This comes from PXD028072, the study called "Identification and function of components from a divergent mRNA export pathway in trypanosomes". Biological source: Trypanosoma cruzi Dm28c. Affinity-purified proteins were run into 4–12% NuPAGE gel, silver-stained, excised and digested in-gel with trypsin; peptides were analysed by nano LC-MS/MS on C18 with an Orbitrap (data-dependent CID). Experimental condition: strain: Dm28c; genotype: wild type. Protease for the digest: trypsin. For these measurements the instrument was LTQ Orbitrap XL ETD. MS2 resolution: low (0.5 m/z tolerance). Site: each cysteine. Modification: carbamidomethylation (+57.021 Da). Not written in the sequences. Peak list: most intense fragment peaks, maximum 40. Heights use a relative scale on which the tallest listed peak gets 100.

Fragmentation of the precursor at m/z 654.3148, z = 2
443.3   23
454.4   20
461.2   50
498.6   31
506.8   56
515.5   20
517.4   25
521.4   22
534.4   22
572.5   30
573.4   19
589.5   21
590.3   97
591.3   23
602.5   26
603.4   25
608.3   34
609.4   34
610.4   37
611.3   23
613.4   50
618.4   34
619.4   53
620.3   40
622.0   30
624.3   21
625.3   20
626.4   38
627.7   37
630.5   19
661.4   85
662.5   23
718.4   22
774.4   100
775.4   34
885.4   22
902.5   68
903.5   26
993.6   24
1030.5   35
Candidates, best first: {"YNQQLAEENAK": "99%"}
Formula: C55H86N16O21
Calculated mass: 1306.6153 Da
Precursor error: -0.2 ppm
From protein: Dynein heavy chain (TCDM_06634, V5AWC6)
Protein positions: 3410-3420
Species: Trypanosoma cruzi
Neutral mass: 1306.615 Da
Order taken from the database: Y1-N2, E8-K11
Peak labels: y4-H2O (443.3); y4 (461.2); b4-NH3 (517.4); b4 (534.4); y5 (590.3); y5 isotope (591.3); y6 (661.4); y6 isotope (662.5); b6 (718.4); y7 (774.4); y7 isotope (775.4); y8-NH3 (885.4); y8 (902.5); y8 isotope (903.5); y9 (1030.5)